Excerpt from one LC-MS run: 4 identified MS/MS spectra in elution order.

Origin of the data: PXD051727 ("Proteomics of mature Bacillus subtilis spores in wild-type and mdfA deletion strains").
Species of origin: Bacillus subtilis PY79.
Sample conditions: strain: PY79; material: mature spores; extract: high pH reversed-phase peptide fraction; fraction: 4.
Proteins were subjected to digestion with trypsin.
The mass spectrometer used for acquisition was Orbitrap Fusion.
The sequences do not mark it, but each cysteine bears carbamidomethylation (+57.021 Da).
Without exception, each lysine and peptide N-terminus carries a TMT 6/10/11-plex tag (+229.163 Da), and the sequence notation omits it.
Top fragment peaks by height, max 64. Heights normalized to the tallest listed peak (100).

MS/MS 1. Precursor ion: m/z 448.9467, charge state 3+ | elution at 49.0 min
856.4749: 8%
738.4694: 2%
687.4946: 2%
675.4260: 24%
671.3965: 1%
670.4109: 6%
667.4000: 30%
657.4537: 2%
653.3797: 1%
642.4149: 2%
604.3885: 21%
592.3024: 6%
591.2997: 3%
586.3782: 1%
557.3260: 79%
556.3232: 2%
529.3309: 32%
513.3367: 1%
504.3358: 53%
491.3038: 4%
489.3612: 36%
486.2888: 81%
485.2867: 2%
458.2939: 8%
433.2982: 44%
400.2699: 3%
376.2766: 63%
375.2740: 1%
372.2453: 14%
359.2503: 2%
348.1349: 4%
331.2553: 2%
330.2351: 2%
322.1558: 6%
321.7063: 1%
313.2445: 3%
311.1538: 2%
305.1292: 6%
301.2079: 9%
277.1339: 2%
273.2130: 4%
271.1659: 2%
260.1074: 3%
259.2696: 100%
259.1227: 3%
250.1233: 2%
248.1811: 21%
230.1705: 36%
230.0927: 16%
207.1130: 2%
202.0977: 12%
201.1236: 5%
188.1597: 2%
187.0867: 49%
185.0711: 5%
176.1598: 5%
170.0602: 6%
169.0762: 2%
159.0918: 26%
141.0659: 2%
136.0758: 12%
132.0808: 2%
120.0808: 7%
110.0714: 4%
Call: AANAIADIK
Assignment confidence: 99%
Modified residues: only the fixed ones
Protein: 4-hydroxy-3-methylbut-2-en-1-yl diphosphate synthase (flavodoxin) (ispG, P54482)
Protein positions: 68-76
Taxon: Bacillus subtilis
Assigned peaks: y1 (376.2766), y2 (489.3612), y3 (604.3885), y4 (675.4260), b1 (301.2079), b2 (372.2453), b3 (486.2888), b4 (557.3260), b5 (670.4109), b7 (856.4749), y1-NH3 (359.2503), y3-H2O (586.3782), b5-NH3 (653.3797), a1 (273.2130), a3 (458.2939), a4 (529.3309), a5 (642.4149), cleaved tag (230.1705)

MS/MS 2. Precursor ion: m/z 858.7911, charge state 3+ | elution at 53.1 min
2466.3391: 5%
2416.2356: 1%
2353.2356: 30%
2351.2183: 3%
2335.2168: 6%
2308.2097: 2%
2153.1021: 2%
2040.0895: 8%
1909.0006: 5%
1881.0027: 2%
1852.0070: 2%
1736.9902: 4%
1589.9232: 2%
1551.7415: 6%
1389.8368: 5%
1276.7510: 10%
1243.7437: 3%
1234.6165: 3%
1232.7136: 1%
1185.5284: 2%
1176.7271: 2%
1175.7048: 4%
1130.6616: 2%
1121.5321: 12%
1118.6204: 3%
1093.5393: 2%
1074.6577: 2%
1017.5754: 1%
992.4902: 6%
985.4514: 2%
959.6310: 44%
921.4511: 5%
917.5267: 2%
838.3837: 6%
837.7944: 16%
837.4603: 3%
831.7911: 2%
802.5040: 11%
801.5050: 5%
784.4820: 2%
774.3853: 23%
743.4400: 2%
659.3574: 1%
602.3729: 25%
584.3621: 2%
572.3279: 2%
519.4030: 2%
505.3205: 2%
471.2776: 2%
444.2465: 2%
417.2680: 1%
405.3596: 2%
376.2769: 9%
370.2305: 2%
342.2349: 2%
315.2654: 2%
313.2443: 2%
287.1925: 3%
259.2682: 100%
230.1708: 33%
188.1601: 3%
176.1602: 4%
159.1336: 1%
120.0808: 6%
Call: GM(+15.99)TTSDFAEITTDKPEK
Assignment confidence: 99%
Modified residues: oxidation on M2
Protein: Large ribosomal subunit protein uL2 (rplB, P42919)
Protein positions: 15-31
Taxon: Bacillus subtilis
Assigned peaks: y1 (376.2769), y2 (505.3205), y3 (602.3729), y4 (959.6310), y5 (1074.6577), y6 (1175.7048), y7 (1276.7510), y8 (1389.8368), y10 (1589.9232), y11 (1736.9902), y12 (1852.0070), y14 (2040.0895), b1 (287.1925), b6 (838.3837), b7 (985.4514), b9 (1185.5284), y3-H2O (584.3621), b2-CH4SO (370.2305), b3-CH4SO (471.2776), b4-CH4SO (572.3279), b5-CH4SO (659.3574), b6-CH4SO (774.3853), b7-CH4SO (921.4511), b8-CH4SO (992.4902), b9-CH4SO (1121.5321), b10-CH4SO (1234.6165), b13-CH4SO (1551.7415), b14-CH4SO (1909.0006), precursor-CH4SO+++ (837.4603), immonium F (120.0808), cleaved tag (230.1708)

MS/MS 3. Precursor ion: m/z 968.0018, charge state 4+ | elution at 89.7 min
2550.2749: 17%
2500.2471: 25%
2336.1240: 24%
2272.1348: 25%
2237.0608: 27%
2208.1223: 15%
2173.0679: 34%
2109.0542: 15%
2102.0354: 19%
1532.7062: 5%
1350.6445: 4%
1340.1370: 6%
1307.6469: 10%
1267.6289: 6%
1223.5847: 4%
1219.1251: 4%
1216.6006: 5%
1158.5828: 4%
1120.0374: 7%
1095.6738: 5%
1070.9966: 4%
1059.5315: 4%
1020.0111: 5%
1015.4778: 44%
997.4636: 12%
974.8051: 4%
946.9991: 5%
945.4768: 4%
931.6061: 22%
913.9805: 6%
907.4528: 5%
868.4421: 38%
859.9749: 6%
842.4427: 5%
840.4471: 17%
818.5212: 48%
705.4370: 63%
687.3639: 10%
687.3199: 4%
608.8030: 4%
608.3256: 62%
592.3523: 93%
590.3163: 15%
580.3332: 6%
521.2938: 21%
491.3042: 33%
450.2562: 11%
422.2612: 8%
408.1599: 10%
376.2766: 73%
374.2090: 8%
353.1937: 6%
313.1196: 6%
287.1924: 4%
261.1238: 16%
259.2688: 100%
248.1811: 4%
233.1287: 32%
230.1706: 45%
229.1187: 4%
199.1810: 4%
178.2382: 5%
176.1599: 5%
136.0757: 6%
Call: GYASPYM(+15.99)VTDSDKM(+15.99)EAVLDNPYILITDK
Assignment confidence: 99%
Modified residues: oxidation on M7 and oxidation on M14
Assigned peaks: y1 (376.2766), y2 (491.3042), y3 (592.3523), y4 (705.4370), y5 (818.5212), y6 (931.6061), b1 (287.1924), b2 (450.2562), b3 (521.2938), b4 (608.3256), b6 (868.4421), b7 (1015.4778), b13++ (945.4768), b16 (2237.0608), b17 (2336.1240), b4-H2O (590.3163), b5-H2O (687.3639), b7-H2O (997.4636), b16-CH4SO (2173.0679), b17-CH4SO (2272.1348), b18-NH3++ (1216.6006), b19-CH4SO (2500.2471), a2 (422.2612), a4 (580.3332), a6 (840.4471), internal LD (229.1187), internal PY-CO (233.1287), internal PY (261.1238), internal PYI (374.2090), internal PYM(+15.99) (408.1599), immonium Y (136.0757), cleaved tag (230.1706)

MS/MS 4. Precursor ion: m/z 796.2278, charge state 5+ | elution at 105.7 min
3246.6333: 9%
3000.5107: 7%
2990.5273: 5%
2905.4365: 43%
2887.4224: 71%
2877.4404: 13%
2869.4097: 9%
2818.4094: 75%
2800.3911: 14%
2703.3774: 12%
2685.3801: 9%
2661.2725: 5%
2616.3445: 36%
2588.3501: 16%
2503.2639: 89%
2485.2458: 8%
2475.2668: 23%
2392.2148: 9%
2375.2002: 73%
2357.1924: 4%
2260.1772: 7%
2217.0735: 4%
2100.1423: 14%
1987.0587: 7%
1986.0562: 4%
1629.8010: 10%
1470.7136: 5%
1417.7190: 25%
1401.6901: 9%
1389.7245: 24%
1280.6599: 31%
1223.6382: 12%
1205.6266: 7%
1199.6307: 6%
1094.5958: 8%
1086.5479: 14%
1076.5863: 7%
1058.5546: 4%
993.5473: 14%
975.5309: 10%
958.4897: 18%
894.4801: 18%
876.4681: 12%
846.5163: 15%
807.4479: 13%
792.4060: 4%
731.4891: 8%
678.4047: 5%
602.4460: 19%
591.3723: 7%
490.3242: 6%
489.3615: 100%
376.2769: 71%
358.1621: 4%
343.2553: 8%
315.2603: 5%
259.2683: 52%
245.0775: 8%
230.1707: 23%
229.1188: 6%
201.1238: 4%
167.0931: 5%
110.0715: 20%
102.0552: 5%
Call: LFTSESVTEGHPDKICDQISDSILDEILK
Assignment confidence: 99%
Modified residues: only the fixed ones
Protein: S-adenosylmethionine synthase (metK, P54419)
Protein positions: 7-35
Taxon: Bacillus subtilis
Assigned peaks: y1 (376.2769), y2 (489.3615), y3 (602.4460), y4 (731.4891), y5 (846.5163), b1 (343.2553), b2 (490.3242), b3 (591.3723), b4 (678.4047), b5 (807.4479), b6 (894.4801), b7 (993.5473), b8 (1094.5958), b9 (1223.6382), b10 (1280.6599), b11 (1417.7190), b13 (1629.8010), b14 (1987.0587), b15 (2100.1423), b16 (2260.1772), b17 (2375.2002), b17+++ (792.4060), b18 (2503.2639), b19 (2616.3445), b20 (2703.3774), b21 (2818.4094), b22 (2905.4365), b25 (3246.6333), b6-H2O (876.4681), b7-H2O (975.5309), b8-H2O (1076.5863), b9-H2O (1205.6266), b17-H2O (2357.1924), b18-H2O (2485.2458), b20-H2O (2685.3801), b21-H2O (2800.3911), b22-H2O (2887.4224), b23-H2O (3000.5107), a1 (315.2603), a11 (1389.7245), a18 (2475.2668), a19 (2588.3501), a22 (2877.4404), internal VT (201.1238), internal LD (229.1188), internal DE (245.0775), internal LDE (358.1621), internal PDKICD (958.4897), immonium E (102.0552), immonium H (110.0715), cleaved tag (230.1707)